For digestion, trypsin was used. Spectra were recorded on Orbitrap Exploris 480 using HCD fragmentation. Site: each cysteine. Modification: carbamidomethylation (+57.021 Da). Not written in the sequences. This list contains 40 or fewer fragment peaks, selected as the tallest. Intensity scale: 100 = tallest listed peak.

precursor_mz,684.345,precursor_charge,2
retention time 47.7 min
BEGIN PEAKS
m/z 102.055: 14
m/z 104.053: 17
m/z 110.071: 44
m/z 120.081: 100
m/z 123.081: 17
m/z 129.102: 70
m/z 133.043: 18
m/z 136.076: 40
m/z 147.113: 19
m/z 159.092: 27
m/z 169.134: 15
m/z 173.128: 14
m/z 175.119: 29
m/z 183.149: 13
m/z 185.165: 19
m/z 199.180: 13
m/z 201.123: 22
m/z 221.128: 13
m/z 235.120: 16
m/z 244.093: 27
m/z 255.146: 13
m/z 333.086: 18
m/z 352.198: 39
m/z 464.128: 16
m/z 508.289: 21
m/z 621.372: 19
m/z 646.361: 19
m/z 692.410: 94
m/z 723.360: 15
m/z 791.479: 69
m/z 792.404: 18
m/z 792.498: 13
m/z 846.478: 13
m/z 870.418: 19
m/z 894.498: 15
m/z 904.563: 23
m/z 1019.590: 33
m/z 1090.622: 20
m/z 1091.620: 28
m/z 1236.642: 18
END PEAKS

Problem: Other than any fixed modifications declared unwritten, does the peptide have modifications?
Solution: No, nothing to report.

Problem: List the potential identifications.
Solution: MGCDLVALSFVR [99%]

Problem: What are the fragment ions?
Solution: 175.119 is y1; 508.289 is y4; 621.372 is y5; 692.410 is y6; 791.479 is y7; 904.563 is y8; 1019.590 is y9; 1236.642 is y11; 464.128 is b4; 173.128 is int(LS-28); 201.123 is int(LS); 333.086 is int(GCD); 104.053 is immonium M; 120.081 is immonium F; 133.043 is immonium C(cam)